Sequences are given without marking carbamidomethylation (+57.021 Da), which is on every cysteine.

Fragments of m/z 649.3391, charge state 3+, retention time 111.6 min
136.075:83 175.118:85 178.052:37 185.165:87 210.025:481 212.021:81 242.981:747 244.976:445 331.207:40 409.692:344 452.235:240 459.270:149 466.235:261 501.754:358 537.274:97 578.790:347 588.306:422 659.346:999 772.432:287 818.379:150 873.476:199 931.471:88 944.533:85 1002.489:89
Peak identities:
- y1, 175.118
- a2, 185.165
- y3, 331.207
- b7++, 409.692
- y4, 459.270
- b8++, 466.235
- b9++, 501.754
- b10++, 537.274
- b11-H2O++, 578.790
- y5, 588.306
- y6, 659.346
- y7, 772.432
- b7, 818.379
- y8, 873.476
- b8, 931.471
- y9, 944.533
- b9, 1002.489
Leading candidate: VLTHHDDIAATLAEQGVR (confident)
Modified residues: none
Monoisotopic mass: 1945.0017 Da
Bond coverage: 10 of 17
Source protein: Oxidase (PP_1832, Q88LU5)
Position in protein: 18-35
Organism: Pseudomonas putida
Residues the ladder does not order: V1-D7, G16-V17

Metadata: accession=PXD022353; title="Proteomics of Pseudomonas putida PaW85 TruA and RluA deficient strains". Sample source (organism): Pseudomonas putida KT2440. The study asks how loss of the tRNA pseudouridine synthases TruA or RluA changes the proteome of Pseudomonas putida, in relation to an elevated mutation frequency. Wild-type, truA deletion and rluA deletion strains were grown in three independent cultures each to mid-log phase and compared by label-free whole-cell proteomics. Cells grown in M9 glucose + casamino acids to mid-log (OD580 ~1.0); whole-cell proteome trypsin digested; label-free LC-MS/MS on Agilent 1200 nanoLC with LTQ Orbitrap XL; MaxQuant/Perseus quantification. Conditions of this sample: strain: PaW85 (KT2440 isogenic); material: whole cells; genotype: wild type; medium: M9 glucose + casamino acids; time: mid-log phase. Proteins were proteolysed with trypsin. MS used: LTQ Orbitrap XL.